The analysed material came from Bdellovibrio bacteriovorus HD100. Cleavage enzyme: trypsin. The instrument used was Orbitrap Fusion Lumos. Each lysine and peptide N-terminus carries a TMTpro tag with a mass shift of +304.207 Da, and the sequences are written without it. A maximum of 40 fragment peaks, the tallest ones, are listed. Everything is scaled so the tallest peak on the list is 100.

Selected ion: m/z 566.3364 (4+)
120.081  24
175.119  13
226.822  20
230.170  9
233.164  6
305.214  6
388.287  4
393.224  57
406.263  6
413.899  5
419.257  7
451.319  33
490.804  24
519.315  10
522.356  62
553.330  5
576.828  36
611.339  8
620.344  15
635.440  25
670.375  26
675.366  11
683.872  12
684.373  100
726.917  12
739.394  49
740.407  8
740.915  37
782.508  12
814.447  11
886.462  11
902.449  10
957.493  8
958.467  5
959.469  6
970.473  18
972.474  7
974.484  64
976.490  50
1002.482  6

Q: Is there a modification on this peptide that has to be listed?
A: No, none.

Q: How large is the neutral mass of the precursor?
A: From (m/z − 1.00728) × 4 we get 2261.316 Da.

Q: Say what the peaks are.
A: 451.32 -> y1, 522.36 -> y2, 635.44 -> y3, 782.51 -> y4, 419.26 -> b1, 490.80 -> b3^2, 519.32 -> b4^2, 576.83 -> b5^2, 620.34 -> b6^2, 684.37 -> b7^2, 740.92 -> b8^2, 814.45 -> b9^2, 611.34 -> b6-H2O^2, 675.37 -> b7-H2O^2, 120.08 -> imm F, 305.21 -> whole tag

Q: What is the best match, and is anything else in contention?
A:
- NEKGDSQIFIAK (confidence 99%)

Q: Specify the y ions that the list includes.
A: y1, y2, y3 and y4.

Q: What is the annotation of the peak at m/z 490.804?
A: The peak at m/z 490.804 is b3^2: the first 3 residues (NEK), charge 2+.

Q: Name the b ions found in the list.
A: b1, b3, b4, b5, b6, b7, b8 and b9.

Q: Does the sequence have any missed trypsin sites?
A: 1 altogether: after K3.